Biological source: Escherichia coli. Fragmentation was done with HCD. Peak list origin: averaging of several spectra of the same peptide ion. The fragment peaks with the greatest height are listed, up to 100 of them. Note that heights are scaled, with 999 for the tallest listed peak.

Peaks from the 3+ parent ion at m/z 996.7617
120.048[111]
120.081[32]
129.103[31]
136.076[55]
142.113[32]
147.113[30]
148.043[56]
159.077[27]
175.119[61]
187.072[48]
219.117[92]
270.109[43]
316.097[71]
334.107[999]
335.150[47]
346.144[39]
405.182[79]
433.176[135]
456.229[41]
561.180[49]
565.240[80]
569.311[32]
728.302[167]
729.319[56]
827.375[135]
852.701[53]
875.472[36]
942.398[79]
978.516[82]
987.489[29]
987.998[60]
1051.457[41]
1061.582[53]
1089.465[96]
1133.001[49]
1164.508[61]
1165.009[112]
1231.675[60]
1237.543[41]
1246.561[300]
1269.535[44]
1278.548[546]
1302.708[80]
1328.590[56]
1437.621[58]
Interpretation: DAM(+15.99)VPMGGLLC(+57.02)M(+15.99)KDNSFFDVYTEC(+57.02)R
Est. probability: 0.90
Other possibilities: DAM(+15.99)VPM(+15.99)GGLLC(+57.02)MKDNSFFDVYTEC(+57.02)R, 0.05
Modifications: oxidation on M3, carbamidomethylation on C11, oxidation on M12 and carbamidomethylation on C24
Calculated mass: 2987.2632 Da
Share of listed intensity explained: 74%
Bond coverage: 12 of 24
Residues whose order the peaks leave open: D1-A2, P5-M6, G7-D14, N15-F17, T22-E23
What each peak is (best match): 120.08: F immonium, 136.08: Y immonium, 159.08: a2, 175.12: y1, 187.07: b2, 270.11: b3-CH4SO, 316.10: b3-H2O, 334.11: b3, 335.15: y2, 405.18: y6-H2O²⁺, 433.18: b4, 456.23: internal PMGGL, 565.24: y4, 569.31: internal PMGGLL, 728.30: y5, 827.38: y6, 942.40: y7, 1089.47: y8, 1164.51: y19²⁺, 1165.01: y19²⁺ 13C, 1246.56: y21-CH4SO²⁺, 1278.55: y21²⁺, 1437.62: y11